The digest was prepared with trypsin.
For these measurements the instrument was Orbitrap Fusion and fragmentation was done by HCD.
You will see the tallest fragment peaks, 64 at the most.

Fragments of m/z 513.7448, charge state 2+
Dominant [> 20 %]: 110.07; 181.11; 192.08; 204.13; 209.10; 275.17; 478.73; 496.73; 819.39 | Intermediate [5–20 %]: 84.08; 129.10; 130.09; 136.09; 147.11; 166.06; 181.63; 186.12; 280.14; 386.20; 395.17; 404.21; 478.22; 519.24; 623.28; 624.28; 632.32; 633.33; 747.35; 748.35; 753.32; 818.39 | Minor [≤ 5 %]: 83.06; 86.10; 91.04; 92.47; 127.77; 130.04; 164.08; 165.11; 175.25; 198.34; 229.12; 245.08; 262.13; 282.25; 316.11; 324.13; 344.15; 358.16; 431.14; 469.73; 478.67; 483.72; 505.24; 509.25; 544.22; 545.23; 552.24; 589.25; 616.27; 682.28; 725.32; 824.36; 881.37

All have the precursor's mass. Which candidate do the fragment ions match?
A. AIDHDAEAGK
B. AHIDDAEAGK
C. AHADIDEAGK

The answer is C, AHADIDEAGK.

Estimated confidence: firm
Ions assigned:
147.11	y1 +K
204.13	y2 +G
275.17	y3 +A
404.21	y4 +E
519.24	y5 +D
632.32	y6 +I
747.35	y7 +D
818.39	y8 +A
478.22	y9(2+) +H
209.10	b2 +AH
280.14	b3 +A
395.17	b4 +D
623.28	b6 +ID
129.10	y1-H2O
130.09	y1-NH3
186.12	y2-H2O
386.20	y4-H2O
262.13	b3-H2O
181.11	a2
229.12	internal DI
245.08	internal DE
316.11	internal DEA
324.13	internal HAD
344.15	internal DID
358.16	internal IDE
84.08	imm(K-NH3)
86.10	imm(L/I)
110.07	imm(H)